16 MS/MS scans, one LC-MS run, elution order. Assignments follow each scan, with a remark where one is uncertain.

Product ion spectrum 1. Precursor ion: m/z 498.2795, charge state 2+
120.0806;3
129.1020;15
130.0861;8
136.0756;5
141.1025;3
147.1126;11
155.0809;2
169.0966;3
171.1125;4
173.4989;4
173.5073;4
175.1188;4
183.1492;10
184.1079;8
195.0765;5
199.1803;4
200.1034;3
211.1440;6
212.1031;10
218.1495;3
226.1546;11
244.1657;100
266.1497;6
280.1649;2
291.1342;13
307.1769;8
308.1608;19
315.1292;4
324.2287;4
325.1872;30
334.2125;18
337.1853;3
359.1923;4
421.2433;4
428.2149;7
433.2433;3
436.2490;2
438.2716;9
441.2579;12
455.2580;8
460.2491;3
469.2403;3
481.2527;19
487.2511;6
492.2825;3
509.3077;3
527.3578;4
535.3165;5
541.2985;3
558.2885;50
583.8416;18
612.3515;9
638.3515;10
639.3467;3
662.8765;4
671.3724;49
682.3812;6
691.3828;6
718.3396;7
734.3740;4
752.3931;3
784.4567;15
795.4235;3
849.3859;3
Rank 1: NPIIAQDPK
Assignment confidence: near certain
Chemical formula: C44H74N12O14
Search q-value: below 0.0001
Stretches of unproven order: none
Ions assigned: 129.10 = y1-H2O, 130.09 = y1-NH3, 147.11 = y1, 183.15 = int(PI-CO), 184.11 = a2, 195.08 = b2-NH3, 200.10 = int(AQ), 211.14 = int(PI), 212.10 = b2, 226.15 = y2-H2O, 244.17 = y2, 307.18 = b3-H2O, 308.16 = b3-NH3, 315.13 = int(AQD), 324.23 = int(PII), 325.19 = b3, 359.19 = y3, 421.24 = b4-NH3, 428.21 = int(IAQD), 438.27 = b4, 441.26 = y8++, 469.24 = y4-H2O, 487.25 = y4, 492.28 = b5-NH3, 509.31 = b5, 558.29 = y5, 638.35 = int(PIIAQD), 671.37 = y6, 752.39 = b7, 784.46 = y7

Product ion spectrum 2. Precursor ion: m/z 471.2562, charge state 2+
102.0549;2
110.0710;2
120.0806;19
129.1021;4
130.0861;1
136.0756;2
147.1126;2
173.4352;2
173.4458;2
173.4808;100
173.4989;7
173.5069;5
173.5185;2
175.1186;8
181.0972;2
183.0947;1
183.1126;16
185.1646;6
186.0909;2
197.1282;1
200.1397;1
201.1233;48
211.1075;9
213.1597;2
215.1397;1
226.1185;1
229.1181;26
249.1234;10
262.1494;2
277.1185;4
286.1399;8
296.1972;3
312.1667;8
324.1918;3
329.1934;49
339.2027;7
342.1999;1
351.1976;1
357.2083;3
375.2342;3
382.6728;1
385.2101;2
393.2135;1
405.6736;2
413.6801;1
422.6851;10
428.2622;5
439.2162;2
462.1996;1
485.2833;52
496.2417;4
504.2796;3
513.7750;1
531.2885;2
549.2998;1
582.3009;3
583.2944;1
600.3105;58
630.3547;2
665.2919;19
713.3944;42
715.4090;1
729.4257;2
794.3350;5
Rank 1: EVIDGVPGR
Assignment confidence: near certain
Chemical formula: C40H68N12O14
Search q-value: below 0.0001
Stretches of unproven order: E1-V2, P7-G8
Ions assigned: 102.05 = a1, 175.12 = y1, 185.16 = int(VI-CO), 197.13 = int(VP), 201.12 = a2, 211.11 = b2-H2O, 213.16 = int(VI), 229.12 = b2, 286.14 = int(IDG), 312.17 = y3-NH3, 324.19 = b3-H2O, 329.19 = y3, 342.20 = b3, 385.21 = int(VIDG), 428.26 = y4, 439.22 = b4-H2O, 485.28 = y5, 496.24 = b5-H2O, 582.30 = y6-H2O, 600.31 = y6, 713.39 = y7
Probable second peptide in the scan: FEC[+58.0055]EISR, 2+, precursor 471.21. Ions: 262.15 = y2, 277.12 = b2, 375.23 = y3, 504.28 = y4, 665.29 = y5, 794.34 = y6

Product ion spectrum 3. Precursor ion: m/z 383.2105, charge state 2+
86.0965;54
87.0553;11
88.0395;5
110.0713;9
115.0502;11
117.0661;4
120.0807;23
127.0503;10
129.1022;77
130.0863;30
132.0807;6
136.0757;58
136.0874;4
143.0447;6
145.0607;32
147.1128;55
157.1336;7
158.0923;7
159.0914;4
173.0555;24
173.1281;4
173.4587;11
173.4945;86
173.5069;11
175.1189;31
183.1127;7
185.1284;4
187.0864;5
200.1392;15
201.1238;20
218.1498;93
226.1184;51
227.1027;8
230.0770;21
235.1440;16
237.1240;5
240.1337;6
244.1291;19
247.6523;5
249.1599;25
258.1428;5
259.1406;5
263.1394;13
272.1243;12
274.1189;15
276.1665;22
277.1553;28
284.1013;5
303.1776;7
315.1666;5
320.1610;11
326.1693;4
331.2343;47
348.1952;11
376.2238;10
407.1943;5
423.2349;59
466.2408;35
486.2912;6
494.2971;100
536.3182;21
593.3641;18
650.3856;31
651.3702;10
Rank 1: DGVAYLK
Assignment confidence: toss-up
Ions assigned: 86.10 = imm. L/I, 88.04 = a1, 129.10 = y1-H2O, 130.09 = y1-NH3, 136.08 = imm. Y, 145.06 = a2, 147.11 = y1, 173.06 = b2, 244.13 = a3, 247.65 = y4++, 272.12 = b3, 494.30 = y4, 593.36 = y5, 650.39 = y6

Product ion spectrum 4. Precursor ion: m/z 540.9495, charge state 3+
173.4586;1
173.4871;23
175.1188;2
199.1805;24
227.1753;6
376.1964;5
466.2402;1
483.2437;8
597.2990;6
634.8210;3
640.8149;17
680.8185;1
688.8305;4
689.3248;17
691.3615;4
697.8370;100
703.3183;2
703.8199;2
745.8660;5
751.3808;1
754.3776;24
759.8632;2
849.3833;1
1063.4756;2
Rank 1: LLNSIDVDREQYR
Assignment confidence: near certain
Chemical formula: C69H113N21O24
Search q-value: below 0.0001
Stretches of unproven order: I5-D6, V7-D8, R9-E10, Q11-Y12
Ions assigned: 175.12 = y1, 199.18 = a2, 227.18 = b2, 376.20 = y5++, 466.24 = y3, 483.24 = y7++, 597.30 = y9++, 640.81 = y10++, 688.83 = y11-H2O++, 689.32 = y11-NH3++, 697.84 = y11++, 745.87 = y12-NH3++, 751.38 = y5, 754.38 = y12++, 849.38 = y6-NH3, 1063.48 = y8-NH3

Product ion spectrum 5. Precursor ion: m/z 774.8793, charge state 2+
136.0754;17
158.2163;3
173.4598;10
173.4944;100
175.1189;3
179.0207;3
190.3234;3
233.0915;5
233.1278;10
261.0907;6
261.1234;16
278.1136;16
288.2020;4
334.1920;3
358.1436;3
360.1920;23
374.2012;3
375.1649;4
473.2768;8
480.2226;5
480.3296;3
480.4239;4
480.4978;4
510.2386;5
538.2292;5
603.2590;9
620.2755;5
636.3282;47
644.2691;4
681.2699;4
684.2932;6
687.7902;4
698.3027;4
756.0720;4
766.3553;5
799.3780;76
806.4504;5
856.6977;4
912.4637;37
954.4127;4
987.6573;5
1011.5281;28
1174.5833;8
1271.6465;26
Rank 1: YNPYVLPVHC[+58.0055]TGK
Assignment confidence: near certain
Chemical formula: C71H105N17O20S
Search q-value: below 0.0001
Stretches of unproven order: Y1-N2, P7-V8, H9-K13
Ions assigned: 136.08 = imm. Y, 233.13 = int(PY-CO), 261.09 = b2-NH3, 261.12 = int(PY), 278.11 = b2, 358.14 = b3-NH3, 360.19 = int(PYV), 375.16 = b3, 473.28 = int(PYVL), 510.24 = a4, 538.23 = b4, 603.26 = y5, 620.28 = b5-NH3, 636.33 = y11++, 799.38 = y7, 912.46 = y8, 1011.53 = y9, 1174.58 = y10, 1271.65 = y11

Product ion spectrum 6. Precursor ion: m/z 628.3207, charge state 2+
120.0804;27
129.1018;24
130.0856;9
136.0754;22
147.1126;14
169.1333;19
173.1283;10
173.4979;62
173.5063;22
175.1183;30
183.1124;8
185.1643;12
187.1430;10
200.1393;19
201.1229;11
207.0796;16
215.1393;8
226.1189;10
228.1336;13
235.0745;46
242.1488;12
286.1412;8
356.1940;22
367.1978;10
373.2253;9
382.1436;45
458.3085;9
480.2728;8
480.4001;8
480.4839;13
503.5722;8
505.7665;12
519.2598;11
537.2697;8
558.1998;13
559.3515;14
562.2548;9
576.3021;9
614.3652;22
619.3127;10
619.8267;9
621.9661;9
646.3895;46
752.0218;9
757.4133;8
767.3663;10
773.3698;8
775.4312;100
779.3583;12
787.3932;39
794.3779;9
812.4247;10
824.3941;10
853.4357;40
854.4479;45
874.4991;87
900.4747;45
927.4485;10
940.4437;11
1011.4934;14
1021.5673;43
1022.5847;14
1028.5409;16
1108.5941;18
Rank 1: M[+15.9949]SFVESTAVLR
Assignment confidence: near certain
Chemical formula: C54H90N14O18S
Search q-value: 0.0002
Stretches of unproven order: A8-L10
Ions assigned: 120.08 = imm. F, 175.12 = y1, 207.08 = a2, 235.07 = b2, 382.14 = b3, 458.31 = y4, 559.35 = y5, 619.31 = precursor-H2O++, 646.39 = y6, 757.41 = y7-H2O, 775.43 = y7, 874.50 = y8, 1021.57 = y9, 1108.59 = y10

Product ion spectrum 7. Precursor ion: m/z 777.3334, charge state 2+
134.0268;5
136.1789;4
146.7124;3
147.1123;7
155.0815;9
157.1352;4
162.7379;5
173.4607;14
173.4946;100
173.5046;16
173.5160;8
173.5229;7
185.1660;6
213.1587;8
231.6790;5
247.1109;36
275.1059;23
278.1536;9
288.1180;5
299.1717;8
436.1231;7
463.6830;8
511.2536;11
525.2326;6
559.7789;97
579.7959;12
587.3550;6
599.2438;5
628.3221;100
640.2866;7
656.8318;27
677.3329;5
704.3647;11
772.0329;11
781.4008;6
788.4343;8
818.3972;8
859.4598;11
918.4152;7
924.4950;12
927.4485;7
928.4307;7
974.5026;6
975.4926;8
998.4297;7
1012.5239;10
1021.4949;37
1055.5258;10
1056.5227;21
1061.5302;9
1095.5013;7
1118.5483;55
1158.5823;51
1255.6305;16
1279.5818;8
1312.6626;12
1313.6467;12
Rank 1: C[+58.0055]IC[+58.0055]PPGYSLQNDK
Assignment confidence: very likely
Chemical formula: C65H100N16O24S2
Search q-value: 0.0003
Stretches of unproven order: C1-I2, P5-Y7, S8-D12
Ions assigned: 134.03 = a1, 147.11 = y1, 247.11 = a2, 275.11 = b2, 436.12 = b3, 511.25 = y9++, 559.78 = y10++, 640.29 = y11++, 704.36 = y6, 1021.49 = y9, 1118.55 = y10, 1279.58 = y11

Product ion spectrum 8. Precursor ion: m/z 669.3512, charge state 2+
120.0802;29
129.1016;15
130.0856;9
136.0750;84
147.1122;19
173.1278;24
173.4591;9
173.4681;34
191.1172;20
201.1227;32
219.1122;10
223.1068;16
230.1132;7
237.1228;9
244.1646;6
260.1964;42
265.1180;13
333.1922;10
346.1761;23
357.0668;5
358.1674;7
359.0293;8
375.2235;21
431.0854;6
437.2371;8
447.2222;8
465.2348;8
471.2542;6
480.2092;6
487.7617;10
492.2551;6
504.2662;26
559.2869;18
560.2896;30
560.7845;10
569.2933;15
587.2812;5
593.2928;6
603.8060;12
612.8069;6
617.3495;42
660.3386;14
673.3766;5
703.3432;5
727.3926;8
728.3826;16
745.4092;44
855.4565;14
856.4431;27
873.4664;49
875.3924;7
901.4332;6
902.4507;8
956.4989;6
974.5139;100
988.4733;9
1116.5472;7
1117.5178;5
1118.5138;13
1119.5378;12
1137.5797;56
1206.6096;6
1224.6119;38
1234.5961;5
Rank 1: LSYTQQLEDLK
Assignment confidence: near certain
Chemical formula: C59H96N14O21
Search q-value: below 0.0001
Stretches of unproven order: none
Ions assigned: 129.10 = y1-H2O, 130.09 = y1-NH3, 136.08 = imm. Y, 147.11 = y1, 173.13 = a2, 201.12 = b2, 230.11 = int(TQ), 237.12 = int(YT-CO), 260.20 = y2, 265.12 = int(YT), 346.18 = b3-H2O, 375.22 = y3, 437.24 = y7++, 447.22 = b4-H2O, 465.23 = b4, 471.25 = int(TQQL), 480.21 = int(SYTQ), 487.76 = y8++, 504.27 = y4, 560.29 = y9-H2O++, 560.78 = y9-NH3++, 569.29 = y9++, 593.29 = b5, 603.81 = y10-H2O++, 612.81 = y10++, 617.35 = y5, 660.34 = precursor-H2O++, 703.34 = b6-H2O, 727.39 = y6-H2O, 728.38 = y6-NH3, 745.41 = y6, 855.46 = y7-H2O, 856.44 = y7-NH3, 873.47 = y7, 956.50 = y8-H2O, 974.51 = y8, 1137.58 = y9, 1206.61 = y10-H2O, 1224.61 = y10

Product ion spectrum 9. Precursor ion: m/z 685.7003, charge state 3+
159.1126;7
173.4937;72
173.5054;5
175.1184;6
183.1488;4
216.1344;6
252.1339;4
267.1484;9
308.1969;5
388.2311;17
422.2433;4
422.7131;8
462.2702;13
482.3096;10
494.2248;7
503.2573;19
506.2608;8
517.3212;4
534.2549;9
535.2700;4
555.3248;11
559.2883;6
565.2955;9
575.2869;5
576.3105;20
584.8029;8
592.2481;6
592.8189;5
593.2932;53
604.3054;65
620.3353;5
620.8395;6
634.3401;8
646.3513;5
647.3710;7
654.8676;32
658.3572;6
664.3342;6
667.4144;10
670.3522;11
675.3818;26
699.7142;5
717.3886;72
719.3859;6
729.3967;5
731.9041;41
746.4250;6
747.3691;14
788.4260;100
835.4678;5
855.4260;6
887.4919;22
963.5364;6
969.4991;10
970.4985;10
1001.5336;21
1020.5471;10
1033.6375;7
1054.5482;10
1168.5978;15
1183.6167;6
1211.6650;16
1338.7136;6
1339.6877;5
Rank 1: SKYDVPGPPLNVAITDVNR
Assignment confidence: near certain
Chemical formula: C91H147N25O29
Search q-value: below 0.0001
Stretches of unproven order: S1-K2, Y3-D4, P6-G7, P9-L10, V17-N18
Ions assigned: 175.12 = y1, 216.13 = b2, 252.13 = y4++, 308.20 = int(PPL), 388.23 = y3, 422.71 = b8++, 462.27 = int(PGPPL), 494.22 = b4, 503.26 = y4, 506.26 = int(KYDV), 565.30 = a5, 575.29 = b5-H2O, 576.31 = int(PGPPLN), 584.80 = b11++, 593.29 = b5, 604.31 = y5, 634.34 = b12++, 646.35 = y12-NH3++, 654.87 = y12++, 717.39 = y6, 731.90 = y14++, 747.37 = b7, 788.43 = y7, 887.49 = y8, 1001.53 = y9, 1054.55 = b10, 1168.60 = b11, 1211.67 = y11, 1338.71 = b13

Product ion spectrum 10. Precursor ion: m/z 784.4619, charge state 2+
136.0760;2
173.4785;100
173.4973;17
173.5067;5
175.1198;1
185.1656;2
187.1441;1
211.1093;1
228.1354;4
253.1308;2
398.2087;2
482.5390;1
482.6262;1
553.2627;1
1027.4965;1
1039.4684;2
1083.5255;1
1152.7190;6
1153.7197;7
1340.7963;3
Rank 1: VQSTPLTIQVINVR
Assignment confidence: toss-up
Ions assigned: 175.12 = y1, 211.11 = b2-NH3, 228.14 = b2, 398.21 = b4-H2O, 1152.72 = y10, 1153.72 = y10 13C, 1340.80 = y12

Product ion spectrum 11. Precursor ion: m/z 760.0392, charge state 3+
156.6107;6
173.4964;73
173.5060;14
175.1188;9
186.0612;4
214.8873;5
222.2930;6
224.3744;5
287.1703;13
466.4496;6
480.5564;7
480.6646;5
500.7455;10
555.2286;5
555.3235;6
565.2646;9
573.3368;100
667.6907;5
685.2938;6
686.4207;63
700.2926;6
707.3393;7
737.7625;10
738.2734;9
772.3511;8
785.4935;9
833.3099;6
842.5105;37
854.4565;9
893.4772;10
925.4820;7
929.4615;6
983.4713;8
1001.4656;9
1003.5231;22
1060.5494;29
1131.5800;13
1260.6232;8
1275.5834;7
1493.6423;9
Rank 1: LSLQNC[+58.0055]SLTEAGC[+58.0055]GVLPSTLR
Assignment confidence: very likely
Chemical formula: C94H160N26O35S2
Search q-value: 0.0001
Stretches of unproven order: L1-T9, P17-L20
Ions assigned: 175.12 = y1, 287.17 = y5++, 555.32 = y5-H2O, 573.34 = y5, 686.42 = y6, 700.29 = b6-NH3, 785.49 = y7, 842.51 = y8, 1001.47 = b9-NH3, 1003.52 = y9, 1060.55 = y10, 1131.58 = y11, 1260.62 = y12, 1275.58 = b12, 1493.64 = b14

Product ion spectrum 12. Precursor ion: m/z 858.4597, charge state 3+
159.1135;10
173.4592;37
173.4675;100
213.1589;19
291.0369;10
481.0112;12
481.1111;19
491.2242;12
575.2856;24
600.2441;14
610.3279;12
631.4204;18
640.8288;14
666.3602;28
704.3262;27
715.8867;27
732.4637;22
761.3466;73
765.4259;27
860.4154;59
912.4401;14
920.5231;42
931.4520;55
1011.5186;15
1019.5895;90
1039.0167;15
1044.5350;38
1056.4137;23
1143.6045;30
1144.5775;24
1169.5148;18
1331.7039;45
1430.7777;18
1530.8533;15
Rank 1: LPPLPITPGMEGAGVVIAVGEGVEDR
Assignment confidence: very likely
Chemical formula: C114H189N29O36S
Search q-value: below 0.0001
Stretches of unproven order: L1-I6, P8-G14, G22-R26
Ions assigned: 213.16 = int(VI), 575.29 = y5, 631.42 = b6, 704.33 = y6, 732.46 = b7, 761.35 = y7, 860.42 = y8, 931.45 = y9, 1044.54 = y10, 1143.60 = y11, 1331.70 = b14, 1430.78 = b15

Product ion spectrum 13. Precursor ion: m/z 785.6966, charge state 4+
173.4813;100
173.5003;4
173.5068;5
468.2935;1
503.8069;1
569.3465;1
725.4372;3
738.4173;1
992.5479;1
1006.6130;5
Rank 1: IVGGSVPLEASVLVTIEPADSVPALGVTPPVR
Assignment confidence: toss-up
Ions assigned: 468.29 = y4, 503.81 = y10++, 569.35 = y5, 725.44 = y7, 738.42 = y15++, 992.55 = b11-H2O, 1006.61 = y10

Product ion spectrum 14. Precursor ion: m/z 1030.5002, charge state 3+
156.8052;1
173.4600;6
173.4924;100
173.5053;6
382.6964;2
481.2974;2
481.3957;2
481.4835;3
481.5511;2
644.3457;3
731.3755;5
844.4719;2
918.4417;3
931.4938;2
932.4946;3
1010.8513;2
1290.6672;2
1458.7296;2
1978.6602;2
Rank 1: M[+15.9949]GVEAVMALLEGTPDTPAC[+58.0055]VVSLSGNQAVR
Assignment confidence: long shot
Other possibilities: MGVEAVM[+15.9949]ALLEGTPDTPAC[+58.0055]VVSLSGNQAVR - long shot
The doubt is over which residue is modified.
Ions assigned, assuming the first: 644.35 = y6, 731.38 = y7, 844.47 = y8, 918.44 = b9, 931.49 = y9, 932.49 = y9 13C, 1290.67 = y12, 1458.73 = y14

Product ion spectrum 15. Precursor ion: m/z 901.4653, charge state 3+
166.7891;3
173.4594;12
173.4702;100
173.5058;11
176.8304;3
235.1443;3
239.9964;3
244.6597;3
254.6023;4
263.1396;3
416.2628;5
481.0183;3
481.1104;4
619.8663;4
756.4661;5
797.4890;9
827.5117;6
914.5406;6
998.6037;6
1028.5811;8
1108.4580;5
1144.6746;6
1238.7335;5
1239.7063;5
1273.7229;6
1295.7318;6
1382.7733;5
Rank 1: VYVNQVC[+58.0055]EDVLSGPLNSAVQLAGLR
Assignment confidence: very likely
Chemical formula: C117H192N32O39S
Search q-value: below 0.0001
Stretches of unproven order: V1-Y2, V3-D9, V10-L11, P14-L15, V19-L21, A22-R25
Ions assigned: 235.14 = a2, 263.14 = b2, 416.26 = y4, 619.87 = y12++, 756.47 = y7, 827.51 = y8, 914.54 = y9, 1028.58 = y10, 1108.46 = b9, 1238.73 = y12, 1295.73 = y13, 1382.77 = y14

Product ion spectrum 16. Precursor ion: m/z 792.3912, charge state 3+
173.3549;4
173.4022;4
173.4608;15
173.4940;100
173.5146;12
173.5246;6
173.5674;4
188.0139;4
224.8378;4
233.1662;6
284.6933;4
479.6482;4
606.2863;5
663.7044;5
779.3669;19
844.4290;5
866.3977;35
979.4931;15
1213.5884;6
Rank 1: LFADAGLVC[+58.0055]ITSFISPYTQDR
Assignment confidence: toss-up
Ions assigned: 233.17 = a2, 779.37 = y6, 866.40 = y7, 979.49 = y8, 1213.59 = y10

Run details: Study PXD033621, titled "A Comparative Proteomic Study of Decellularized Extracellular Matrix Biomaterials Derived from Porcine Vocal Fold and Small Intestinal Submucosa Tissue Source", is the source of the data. In terms of species, the sample is from Sus scrofa. Vocal fold dECM made by NaCl lysis, nuclease and isopropanol washes, then cryomilling. Lysates run as a single stacking gel band, reduced with DTT, alkylated with iodoacetic acid, trypsin digested. Nano-LC C18 3 h gradient, Orbitrap Fusion, HCD top speed. Digestion enzyme: trypsin. Which instrument? Orbitrap Fusion.